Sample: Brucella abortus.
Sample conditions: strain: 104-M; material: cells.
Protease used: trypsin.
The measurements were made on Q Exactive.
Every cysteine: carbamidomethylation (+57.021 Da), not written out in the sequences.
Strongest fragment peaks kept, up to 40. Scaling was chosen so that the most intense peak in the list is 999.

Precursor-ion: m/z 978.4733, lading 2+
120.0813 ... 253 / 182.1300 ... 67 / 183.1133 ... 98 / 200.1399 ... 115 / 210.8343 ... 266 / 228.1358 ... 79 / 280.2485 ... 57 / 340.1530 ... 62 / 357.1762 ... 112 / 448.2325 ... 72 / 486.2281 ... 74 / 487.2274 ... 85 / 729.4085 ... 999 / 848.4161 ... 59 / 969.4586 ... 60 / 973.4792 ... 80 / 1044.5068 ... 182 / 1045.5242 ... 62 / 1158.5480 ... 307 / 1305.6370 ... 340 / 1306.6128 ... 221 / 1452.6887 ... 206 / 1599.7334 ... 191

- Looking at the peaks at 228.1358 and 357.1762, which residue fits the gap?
  That is a gap of 129.0404, so it matches glutamate (E) (residue mass 129.0426).

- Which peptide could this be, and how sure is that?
  QVEFFFNAEDPALCIR, confident, 99%

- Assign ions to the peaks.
  120.08 imm F
200.14 a2
228.14 b2
340.15 b3-17
357.18 b3
448.23 y3
486.23 b4-18
487.23 b4-17
729.41 y6
969.46 precursor-18^2
973.48 y8
1044.51 y9
1158.55 y10
1305.64 y11
1452.69 y12
1599.73 y13

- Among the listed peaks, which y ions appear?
  y3, y6, y8, y9, y10, y11, y12 and y13.

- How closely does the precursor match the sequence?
  The error is +3.7 ppm, given a calculated m/z of 978.4696.

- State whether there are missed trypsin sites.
  Count: 0.